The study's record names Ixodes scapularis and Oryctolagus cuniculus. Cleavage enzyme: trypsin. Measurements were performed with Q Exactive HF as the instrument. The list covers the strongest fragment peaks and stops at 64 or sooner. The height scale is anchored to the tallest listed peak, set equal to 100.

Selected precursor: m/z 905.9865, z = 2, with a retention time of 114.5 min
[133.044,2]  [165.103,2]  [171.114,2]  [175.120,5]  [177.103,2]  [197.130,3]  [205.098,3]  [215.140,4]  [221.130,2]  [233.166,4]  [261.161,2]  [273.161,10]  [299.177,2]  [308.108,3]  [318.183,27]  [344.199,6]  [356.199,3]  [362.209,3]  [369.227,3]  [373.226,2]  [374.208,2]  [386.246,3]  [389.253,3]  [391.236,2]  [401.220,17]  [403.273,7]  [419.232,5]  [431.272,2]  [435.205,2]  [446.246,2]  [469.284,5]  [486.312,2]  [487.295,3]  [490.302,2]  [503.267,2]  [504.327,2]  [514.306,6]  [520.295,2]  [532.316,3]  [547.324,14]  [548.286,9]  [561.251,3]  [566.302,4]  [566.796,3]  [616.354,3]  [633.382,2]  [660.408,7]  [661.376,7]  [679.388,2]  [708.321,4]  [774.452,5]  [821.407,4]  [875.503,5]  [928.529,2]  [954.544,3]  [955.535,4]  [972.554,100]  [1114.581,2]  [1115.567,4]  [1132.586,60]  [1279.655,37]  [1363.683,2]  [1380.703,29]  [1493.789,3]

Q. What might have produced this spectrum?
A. LGFLTFC(+57.02)PTNLGTTIR
How sure: very strong, 99%

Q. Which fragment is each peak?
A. 175.120 [y1 +R]; 389.253 [y3 +TI]; 490.302 [y4 +T]; 547.324 [y5 +G]; 660.408 [y6 +L]; 774.452 [y7 +N]; 875.503 [y8 +T]; 972.554 [y9 +P]; 1132.586 [y10 +C(+57.02)]; 566.796 [y10²⁺]; 1279.655 [y11 +F]; 1380.703 [y12 +T]; 1493.789 [y13 +L]; 171.114 [b2 +LG]; 318.183 [b3 +F]; 431.272 [b4 +L]; 532.316 [b5 +T]; 679.388 [b6 +F]; 954.544 [y9-H2O]; 955.535 [y9-NH3]; 1114.581 [y10-H2O]; 1115.567 [y10-NH3]; 1363.683 [y12-NH3]; 514.306 [b5-H2O]; 661.376 [b6-H2O]; 821.407 [b7-H2O]; 403.273 [a4]; 177.103 [GF-CO internal]; 197.130 [LT-H2O internal]; 205.098 [GF internal]; 215.140 [LT internal]; 233.166 [FL-CO internal]; 261.161 [FL internal]; 308.108 [FC(+57.02) internal]; 344.199 [FLT-H2O internal]; 362.209 [FLT internal]; 419.232 [GFLT internal]; 133.044 [imm. C(cam)]

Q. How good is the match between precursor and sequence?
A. The error is +7.6 ppm, given a calculated m/z of 905.9796.